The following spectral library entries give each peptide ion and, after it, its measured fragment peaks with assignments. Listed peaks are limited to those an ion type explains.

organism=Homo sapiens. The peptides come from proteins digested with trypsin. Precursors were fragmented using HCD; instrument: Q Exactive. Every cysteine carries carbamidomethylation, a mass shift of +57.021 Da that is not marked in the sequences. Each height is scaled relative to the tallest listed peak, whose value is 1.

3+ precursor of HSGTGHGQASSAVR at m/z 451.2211
101.072 <0.030> <imm. Q>, 110.072 <1.000> <imm. H>, 175.119 <0.111> <y(1)>, 186.088 <0.024> <internal GQ>, 195.088 <0.045> <internal GH>, 197.104 <0.024> <a(2)>, 225.099 <0.107> <b(2)>, 280.122 <0.047> <b(6)-H2O++>,
289.128 <0.141> <b(6)++>, 308.633 <0.025> <b(7)-H2O++>, 317.146 <0.056> <internal ASSA>, 317.638 <0.054> <b(7)++>, 372.664 <0.026> <b(8)-H2O++>, 381.668 <0.056> <b(8)++>, 412.195 <0.035> <a(5)>, 422.178 <0.099> <b(5)-H2O>,
432.256 <0.047> <y(4)>, 440.190 <0.151> <b(5)>, 445.218 <0.080> <precursor-H2O+++>, 456.737 <0.081> <y(9)++>, 485.249 <0.025> <y(10)++>, 519.289 <0.166> <y(5)>, 564.283 <0.035> <y(12)++>, 590.328 <0.266> <y(6)>,
598.794 <0.052> <y(13)-H2O++>, 607.798 <0.132> <y(13)++>, 701.360 <0.034> <y(7)-NH3>, 718.387 <0.083> <y(7)>, 758.381 <0.070> <y(8)-NH3>, 775.407 <0.375> <y(8)>, 912.469 <0.027> <y(9)>
Confidence: firm

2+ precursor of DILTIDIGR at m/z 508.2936
175.119 <0.115> <y(1)>, 187.144 <0.079> <internal LT-CO>, 197.129 <0.058> <internal LT-H2O>, 201.124 <1.000> <a(2)>, 215.114 <0.043> <y(2)-NH3>, 215.139 <0.122> <internal LT>, 229.118 <0.366> <b(2)>, 232.141 <0.062> <y(2)>,
330.166 <0.042> <internal TID>, 345.224 <0.420> <y(3)>, 443.253 <0.036> <b(4)>, 460.251 <0.240> <y(4)>, 573.336 <0.271> <y(5)>, 674.384 <0.636> <y(6)>, 769.458 <0.077> <y(7)-H2O>, 787.468 <0.510> <y(7)>
Confidence: firm

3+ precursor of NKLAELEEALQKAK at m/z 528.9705
101.072 <0.221> <imm. Q>, 102.056 <0.841> <imm. E>, 129.103 <1.000> <y(1)-H2O>, 130.087 <0.182> <y(1)-NH3>, 147.113 <0.300> <y(1)>, 157.134 <0.272> <internal LA-CO>, 185.129 <0.283> <internal LA>, 201.087 <0.193> <internal AE>,
201.124 <0.202> <y(2)-NH3>, 218.150 <0.224> <y(2)>, 226.119 <0.294> <b(2)-NH3>, 242.150 <0.147> <internal LQ>, 243.134 <0.164> <internal EL>, 243.146 <0.264> <b(2)>, 314.170 <0.264> <internal LAE>, 346.245 <0.275> <y(3)>,
356.230 <0.175> <b(3)>, 427.264 <0.180> <b(4)>, 474.303 <0.305> <y(4)>, 556.309 <0.506> <b(5)>, 587.389 <0.469> <y(5)>, 615.341 <0.252> <y(11)++>, 658.425 <0.541> <y(6)>, 669.397 <0.323> <b(6)>,
671.884 <0.266> <y(12)++>, 787.470 <0.677> <y(7)>, 916.512 <0.423> <y(8)>, 1029.594 <0.159> <y(9)>
Confidence: firm